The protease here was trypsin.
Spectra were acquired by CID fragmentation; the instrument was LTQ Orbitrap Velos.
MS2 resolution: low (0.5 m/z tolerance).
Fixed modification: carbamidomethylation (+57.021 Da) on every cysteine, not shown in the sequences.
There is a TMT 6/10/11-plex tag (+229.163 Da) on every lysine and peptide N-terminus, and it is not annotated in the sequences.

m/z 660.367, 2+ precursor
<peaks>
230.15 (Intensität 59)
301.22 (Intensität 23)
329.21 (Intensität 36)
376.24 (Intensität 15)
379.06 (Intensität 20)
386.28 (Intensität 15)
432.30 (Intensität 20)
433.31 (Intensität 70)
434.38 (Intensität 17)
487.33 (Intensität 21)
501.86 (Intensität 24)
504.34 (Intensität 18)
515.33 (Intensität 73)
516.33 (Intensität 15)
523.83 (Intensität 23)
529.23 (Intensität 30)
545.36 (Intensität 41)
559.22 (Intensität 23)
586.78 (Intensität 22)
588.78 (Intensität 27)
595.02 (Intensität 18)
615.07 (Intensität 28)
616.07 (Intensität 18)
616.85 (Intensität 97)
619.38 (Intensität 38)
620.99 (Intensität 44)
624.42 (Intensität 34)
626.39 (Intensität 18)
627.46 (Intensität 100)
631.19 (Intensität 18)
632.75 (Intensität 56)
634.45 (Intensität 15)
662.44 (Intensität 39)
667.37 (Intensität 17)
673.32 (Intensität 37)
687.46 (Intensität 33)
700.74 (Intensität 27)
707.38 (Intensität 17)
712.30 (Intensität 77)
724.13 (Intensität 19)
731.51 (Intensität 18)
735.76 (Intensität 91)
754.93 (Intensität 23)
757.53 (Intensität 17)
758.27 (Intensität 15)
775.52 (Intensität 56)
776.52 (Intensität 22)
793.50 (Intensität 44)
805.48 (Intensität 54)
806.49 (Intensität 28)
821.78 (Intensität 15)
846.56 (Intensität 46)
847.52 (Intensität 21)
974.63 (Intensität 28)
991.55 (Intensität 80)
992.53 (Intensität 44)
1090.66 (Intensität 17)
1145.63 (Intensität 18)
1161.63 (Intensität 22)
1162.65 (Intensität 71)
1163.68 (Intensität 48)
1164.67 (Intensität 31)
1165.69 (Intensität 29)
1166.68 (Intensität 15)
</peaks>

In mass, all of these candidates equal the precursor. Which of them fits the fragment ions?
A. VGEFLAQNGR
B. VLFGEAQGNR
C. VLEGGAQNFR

Answer: A
Matched b and y ion counts: 11 for A, 8 for B and 3 for C.

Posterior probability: 99%
Peak identities:
| m/z | ion |
|---|---|
| 545.36 | y5 |
| 805.48 | y7 |
| 991.55 | y9 |
| 329.21 | b1 |
| 386.28 | b2 |
| 515.33 | b3 |
| 662.44 | b4 |
| 775.52 | b5 |
| 846.56 | b6 |
| 974.63 | b7 |
| 1145.63 | b9 |
| 757.53 | b5-H2O |
| 301.22 | a1 |
| 487.33 | a3 |
| 634.45 | a4 |
| 516.33 | b3 M+1 |
| 776.52 | b5 M+1 |
| 806.49 | y7 M+1 |
| 847.52 | b6 M+1 |
| 992.53 | y9 M+1 |